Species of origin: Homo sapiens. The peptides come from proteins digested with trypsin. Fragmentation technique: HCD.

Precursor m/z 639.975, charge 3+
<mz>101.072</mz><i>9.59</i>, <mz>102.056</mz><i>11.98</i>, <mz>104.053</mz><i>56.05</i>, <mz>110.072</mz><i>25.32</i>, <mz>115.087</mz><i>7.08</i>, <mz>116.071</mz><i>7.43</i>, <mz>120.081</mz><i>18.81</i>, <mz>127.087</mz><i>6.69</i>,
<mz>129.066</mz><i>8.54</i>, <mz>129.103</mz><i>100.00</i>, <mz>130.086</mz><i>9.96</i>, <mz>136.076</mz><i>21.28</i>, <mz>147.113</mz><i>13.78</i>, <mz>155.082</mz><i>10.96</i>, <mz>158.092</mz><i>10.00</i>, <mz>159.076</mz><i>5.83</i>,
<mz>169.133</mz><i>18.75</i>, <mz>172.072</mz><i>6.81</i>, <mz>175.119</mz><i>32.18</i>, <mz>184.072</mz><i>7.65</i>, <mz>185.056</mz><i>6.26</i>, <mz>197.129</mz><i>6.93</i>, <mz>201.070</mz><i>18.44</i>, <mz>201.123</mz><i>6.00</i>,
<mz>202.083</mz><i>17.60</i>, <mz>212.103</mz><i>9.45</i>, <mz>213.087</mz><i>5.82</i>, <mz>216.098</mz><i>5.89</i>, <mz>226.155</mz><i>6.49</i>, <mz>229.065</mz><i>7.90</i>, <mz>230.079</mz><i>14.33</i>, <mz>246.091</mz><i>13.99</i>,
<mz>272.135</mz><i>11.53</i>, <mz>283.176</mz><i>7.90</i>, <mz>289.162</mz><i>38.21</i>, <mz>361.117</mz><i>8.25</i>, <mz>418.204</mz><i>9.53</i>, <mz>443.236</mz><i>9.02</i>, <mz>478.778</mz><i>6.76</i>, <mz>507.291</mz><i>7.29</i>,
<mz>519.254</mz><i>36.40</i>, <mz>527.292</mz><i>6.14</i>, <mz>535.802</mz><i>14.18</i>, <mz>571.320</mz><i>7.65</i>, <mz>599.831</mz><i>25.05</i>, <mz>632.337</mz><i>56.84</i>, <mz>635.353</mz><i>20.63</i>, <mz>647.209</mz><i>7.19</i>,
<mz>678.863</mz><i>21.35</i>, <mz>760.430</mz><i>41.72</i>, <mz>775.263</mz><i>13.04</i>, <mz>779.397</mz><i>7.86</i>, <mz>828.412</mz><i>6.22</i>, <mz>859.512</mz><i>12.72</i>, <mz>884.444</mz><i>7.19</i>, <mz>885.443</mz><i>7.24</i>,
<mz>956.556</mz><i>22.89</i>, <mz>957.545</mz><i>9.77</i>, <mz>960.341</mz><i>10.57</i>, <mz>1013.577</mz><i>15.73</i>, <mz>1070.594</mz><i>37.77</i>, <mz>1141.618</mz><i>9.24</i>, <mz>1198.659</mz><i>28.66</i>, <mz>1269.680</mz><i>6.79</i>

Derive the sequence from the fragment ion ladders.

The precursor ion at m/z 639.975 carries charge 3+, so its neutral mass is 1916.903 Da.

Here is the y series, read from the C-terminus and starting from water plus a proton (19.018):
y1 175.119: +156.101 = R
y2 289.162: +114.043 = N
y3 418.204: +129.042 = E
y4 519.254: +101.050 = T
y5 632.337: +113.083 = L/I
y6 760.430: +128.093 = K
y7 859.512: +99.082 = V
y8 956.556: +97.044 = P
y9 1013.577: +57.021 = G
y10 1070.594: +57.017 = G
y11 1141.618: +71.024 = A
y12 1198.659: +57.041 = G
y13 1269.680: +71.021 = A
Gap between the last y ion and the whole peptide (MH+): 648.23 = a gap that this step does not resolve

b ions, from the N-terminus, starting at a proton (1.007):
b2 246.091: +245.084 = possibly M + N
b3 361.117: +115.026 = D

From b 361.117, y 1269.680 and the neutral mass: 288.12 = possibly C(+57.02) + K

These singly charged ions give only part of the sequence: [245.084 Da]D[288.12 Da]AGAGGPVKLTENR. L = Leu or Ile.

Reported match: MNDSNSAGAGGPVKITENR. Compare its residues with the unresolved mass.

Gap 245.084 -> MN (245.083)
Gap 288.12 -> SNS (288.107)
Calculated mass 1916.901 Da; observed 1916.903 Da.

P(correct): 99%
What each peak is: int. AG-CO = 101.072; imm. E = 102.056; imm. M = 104.053; int. GP-CO = 127.087; int. AG = 129.066; int. GP = 155.082; y1-NH3 = 158.092; int. SA = 159.076; int. PV-CO = 169.133; y1 = 175.119; int. SN-H2O = 184.072; int. PV = 197.129; int. SN = 202.083; int. GGP = 212.103; int. SAG = 216.098; b2-NH3 = 229.065; int. ND = 230.079; b2 = 246.091; y2-NH3 = 272.135; y2 = 289.162; b3 = 361.117; y3 = 418.204; y8++ = 478.778; y9++ = 507.291; y4 = 519.254; y10-NH3++ = 527.292; y10++ = 535.802; y11++ = 571.320; y12++ = 599.831; y5 = 632.337; y13++ = 635.353; y14++ = 678.863; y6 = 760.430; y16++ = 779.397; y17-NH3++ = 828.412; y7 = 859.512; y8 = 956.556; y9 = 1013.577; y10 = 1070.594; y11 = 1141.618; y12 = 1198.659; y13 = 1269.680